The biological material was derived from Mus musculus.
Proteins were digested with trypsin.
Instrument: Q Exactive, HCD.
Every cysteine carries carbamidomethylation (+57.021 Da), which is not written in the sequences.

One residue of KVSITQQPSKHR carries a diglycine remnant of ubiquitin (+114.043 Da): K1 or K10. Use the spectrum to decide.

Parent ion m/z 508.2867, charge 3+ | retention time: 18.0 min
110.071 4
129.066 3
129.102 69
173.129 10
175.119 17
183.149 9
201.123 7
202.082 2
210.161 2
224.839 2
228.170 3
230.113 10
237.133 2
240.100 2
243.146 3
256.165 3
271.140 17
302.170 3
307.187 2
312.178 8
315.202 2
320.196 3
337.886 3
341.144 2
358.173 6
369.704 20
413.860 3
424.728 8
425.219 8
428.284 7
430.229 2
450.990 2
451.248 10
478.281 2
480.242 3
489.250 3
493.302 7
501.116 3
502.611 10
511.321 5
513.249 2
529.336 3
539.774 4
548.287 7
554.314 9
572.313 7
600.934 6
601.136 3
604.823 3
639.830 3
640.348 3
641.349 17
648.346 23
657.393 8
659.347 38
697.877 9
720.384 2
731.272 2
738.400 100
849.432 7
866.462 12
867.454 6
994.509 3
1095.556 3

A modification at K10 accounts for y5^2 at 369.704, y10^2 at 648.346 and y5 at 738.400, whereas one at K1 does not. So it is K10: KVSITQQPSK(gg)HR.

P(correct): 99%
Explained peaks:
738.40,y5
648.35,y10^2
369.70,y5^2
641.35,y4
175.12,y1
866.46,y6
230.11,internal TQ
173.13,internal SI-CO
502.61,prec-NH3^3
554.31,y3
697.88,y11^2
657.39,b6
312.18,y2
425.22,y6-NH3^2
424.73,y6-H2O^2
849.43,y6-NH3
201.12,internal SI
548.29,y8^2
428.28,b4
358.17,internal TQQ
511.32,b5-H2O
110.07,imm. H
539.77,y8-NH3^2
529.34,b5
320.20,b6-H2O^2
1095.56,y8
302.17,internal SIT
994.51,y7
639.83,y10-NH3^2
489.25,y7-NH3^2
256.17,b5-H2O^2
228.17,b2
604.82,y9^2
720.38,y5-H2O
210.16,b2-H2O
430.23,internal SITQ
315.20,b3